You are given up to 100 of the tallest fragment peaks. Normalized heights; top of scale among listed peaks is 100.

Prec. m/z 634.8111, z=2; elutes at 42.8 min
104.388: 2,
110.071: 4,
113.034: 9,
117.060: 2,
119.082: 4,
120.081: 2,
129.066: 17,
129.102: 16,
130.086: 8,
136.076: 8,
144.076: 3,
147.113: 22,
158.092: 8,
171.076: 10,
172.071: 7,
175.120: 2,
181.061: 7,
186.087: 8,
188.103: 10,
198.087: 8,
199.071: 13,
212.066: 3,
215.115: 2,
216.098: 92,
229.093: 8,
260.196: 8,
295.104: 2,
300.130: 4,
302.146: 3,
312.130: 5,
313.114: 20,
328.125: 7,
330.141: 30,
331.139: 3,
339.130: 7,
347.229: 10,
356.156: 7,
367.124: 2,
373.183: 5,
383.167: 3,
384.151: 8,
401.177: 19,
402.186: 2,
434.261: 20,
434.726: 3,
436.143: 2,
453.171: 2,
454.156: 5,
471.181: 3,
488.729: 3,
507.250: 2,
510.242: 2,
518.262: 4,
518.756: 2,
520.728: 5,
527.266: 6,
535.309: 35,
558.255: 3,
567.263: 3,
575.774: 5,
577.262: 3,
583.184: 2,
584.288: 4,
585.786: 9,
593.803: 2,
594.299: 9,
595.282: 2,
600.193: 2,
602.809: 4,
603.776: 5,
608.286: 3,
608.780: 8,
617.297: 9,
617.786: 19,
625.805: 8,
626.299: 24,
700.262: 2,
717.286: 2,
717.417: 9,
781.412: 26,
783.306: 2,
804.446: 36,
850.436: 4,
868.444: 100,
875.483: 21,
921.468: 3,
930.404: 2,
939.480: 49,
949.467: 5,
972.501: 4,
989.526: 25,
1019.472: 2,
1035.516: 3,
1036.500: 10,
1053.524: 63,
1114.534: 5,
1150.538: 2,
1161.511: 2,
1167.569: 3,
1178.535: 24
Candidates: {"TNNASM[Oxidation]VTSSLK": 0.99}
Chemical formula: C50H89N15O21S; Theoretical neutral mass: 1267.6078 Da; Mass error: -0.1 ppm; Intensity explained: 75%; Backbone bonds with an ion: 10 of 11
Assigned peaks: y8 at 868.444; b2 at 216.098; y10 at 1053.524; y9 at 939.480; y8-CH4SO at 804.446; y5 at 535.309; b3 at 330.141; y7 at 781.412; y10-CH4SO at 989.526; p-NH3++ at 626.299; y1 at 147.113; y9-CH4SO at 875.483; y4 at 434.261; b3-NH3 at 313.114; b4 at 401.177; y1-H2O at 129.102; b2-NH3 at 199.071; y3 at 347.229; a2 at 188.103; y10-NH3 at 1036.500; y7-CH4SO at 717.417; NN internal at 229.093; NA internal at 186.087; p-H2O++ at 625.805; NA-CO internal at 158.092; y1-NH3 at 130.086; b4-NH3 at 384.151; b2-H2O at 198.087; y2 at 260.196; y10++ at 527.266; y11-NH3++ at 575.774; b3-H2O at 312.130; a4 at 373.183; p-CH4SO++ at 602.809; y8-H2O at 850.436; NNA internal at 300.130; y10-H2O++ at 518.262; y11++ at 584.288; b4-H2O at 383.167; y8++ at 434.726; y9-H2O at 921.468; y10-H2O at 1035.516; b5-NH3 at 471.181; y11 at 1167.569; a3 at 302.146; b7-NH3 at 717.286; y11-NH3 at 1150.538; y10-NH3++ at 518.756

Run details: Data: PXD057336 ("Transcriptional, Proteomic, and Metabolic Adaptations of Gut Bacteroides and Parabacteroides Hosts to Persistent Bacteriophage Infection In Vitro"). The digest was prepared with trypsin. The instrument in this experiment was Orbitrap Exploris 480; ions were fragmented by HCD.